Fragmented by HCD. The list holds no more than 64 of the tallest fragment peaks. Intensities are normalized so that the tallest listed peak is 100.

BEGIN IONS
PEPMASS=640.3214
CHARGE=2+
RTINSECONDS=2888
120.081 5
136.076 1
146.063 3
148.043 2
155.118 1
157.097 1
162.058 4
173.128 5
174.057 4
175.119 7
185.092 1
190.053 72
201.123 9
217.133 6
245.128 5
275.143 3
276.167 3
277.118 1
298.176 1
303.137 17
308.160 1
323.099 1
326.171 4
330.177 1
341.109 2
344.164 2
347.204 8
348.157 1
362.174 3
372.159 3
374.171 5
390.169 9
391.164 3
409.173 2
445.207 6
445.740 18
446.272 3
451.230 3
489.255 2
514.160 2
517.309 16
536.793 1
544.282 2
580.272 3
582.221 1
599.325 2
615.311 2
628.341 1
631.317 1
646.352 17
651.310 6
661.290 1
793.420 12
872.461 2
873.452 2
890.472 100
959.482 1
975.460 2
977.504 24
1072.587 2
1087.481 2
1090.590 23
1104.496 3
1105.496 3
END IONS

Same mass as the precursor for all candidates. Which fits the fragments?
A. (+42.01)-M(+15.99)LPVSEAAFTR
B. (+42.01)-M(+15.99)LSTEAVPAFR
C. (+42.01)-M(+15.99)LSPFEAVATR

Answer: C
Looking at matched b and y ions, we get 7 for A, 9 for B and 15 for C.

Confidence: 99%
Peak identities: 120.08: imm. F, 157.10: internal-SP-CO, 162.06: a1, 173.13: internal-LS-CO, 175.12: y1, 185.09: internal-SP, 190.05: b1, 201.12: internal-LS, 217.13: internal-PF-CO, 245.13: internal-PF, 275.14: a2, 276.17: y2, 277.12: internal-FE, 298.18: internal-LSP, 303.14: b2, 326.17: b3-CH4SO, 330.18: y3-NH3, 347.20: y3, 348.16: internal-FEA, 362.17: a3, 372.16: b3-H2O, 374.17: internal-PFE, 390.17: b3, 445.21: internal-PFEA, 445.74: y8²⁺, 446.27: y4, 489.26: y9²⁺, 517.31: y5, 536.79: y10-H2O²⁺, 615.31: internal-PFEAVA, 628.34: y6-H2O, 631.32: precursor-H2O²⁺, 646.35: y6, 793.42: y7, 872.46: y8-H2O, 873.45: y8-NH3, 890.47: y8, 977.50: y9, 1072.59: y10-H2O, 1090.59: y10